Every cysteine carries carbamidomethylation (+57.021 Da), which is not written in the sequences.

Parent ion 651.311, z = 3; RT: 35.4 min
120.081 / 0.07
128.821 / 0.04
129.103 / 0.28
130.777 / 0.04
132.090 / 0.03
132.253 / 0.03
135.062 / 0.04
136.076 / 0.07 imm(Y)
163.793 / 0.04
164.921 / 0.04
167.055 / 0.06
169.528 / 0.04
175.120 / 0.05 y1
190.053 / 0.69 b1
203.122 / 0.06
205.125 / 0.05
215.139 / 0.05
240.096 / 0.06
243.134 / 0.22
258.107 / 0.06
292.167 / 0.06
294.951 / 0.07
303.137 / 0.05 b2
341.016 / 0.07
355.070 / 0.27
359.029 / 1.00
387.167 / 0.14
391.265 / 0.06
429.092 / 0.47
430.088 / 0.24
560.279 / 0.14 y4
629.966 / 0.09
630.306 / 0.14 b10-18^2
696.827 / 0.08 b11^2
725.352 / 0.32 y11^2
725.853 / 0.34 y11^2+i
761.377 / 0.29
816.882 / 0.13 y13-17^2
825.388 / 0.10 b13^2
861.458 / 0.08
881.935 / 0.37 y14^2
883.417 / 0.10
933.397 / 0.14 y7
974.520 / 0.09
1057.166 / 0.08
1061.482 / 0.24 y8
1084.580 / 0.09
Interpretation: [Acetyl]-M[Oxidation]LEAPYKKEEDEQQR - 0.99
Mods: acetylation on the N-terminus and oxidation on M1 | Calculated monoisotopic mass: 1950.8993 Da | Matched intensity: 39% | Protein match: Probable RNA-binding protein 23 (RBM23, Q86U06) | Measured neutral mass: 1950.911 Da | Residues whose order the peaks leave open: E3-A4, P5-K7, E9-D11, E12-Q13

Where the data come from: The sample was obtained from Homo sapiens. Fragmentation | HCD.